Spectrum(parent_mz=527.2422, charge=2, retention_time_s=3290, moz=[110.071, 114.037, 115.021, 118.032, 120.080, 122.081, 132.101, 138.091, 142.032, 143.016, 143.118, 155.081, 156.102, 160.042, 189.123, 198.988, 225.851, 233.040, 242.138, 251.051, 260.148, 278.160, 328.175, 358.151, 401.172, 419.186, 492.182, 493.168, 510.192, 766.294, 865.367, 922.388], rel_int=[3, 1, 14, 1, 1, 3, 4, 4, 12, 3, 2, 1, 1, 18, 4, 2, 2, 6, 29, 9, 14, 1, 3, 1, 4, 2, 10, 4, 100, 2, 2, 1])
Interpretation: GYHTFC(cam)VGL
Reliability: likely
Alternatives: none found
Assignments: 110.07 (imm(H)), 120.08 (imm(F)), 132.10 (y1), 189.12 (y2), 358.15 (b3), 766.29 (b6), 865.37 (b7), 922.39 (b8)

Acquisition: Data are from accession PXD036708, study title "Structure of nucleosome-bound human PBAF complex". Sample from Homo sapiens. The sample: strain: Expi293F; material: purified recombinant PBAF complex bound to acetylated nucleosome; treatment: DSS cross-linking with ADP-BeF3. Enzyme used for proteolysis: trypsin. Fragmentation: HCD; instrument: Q Exactive.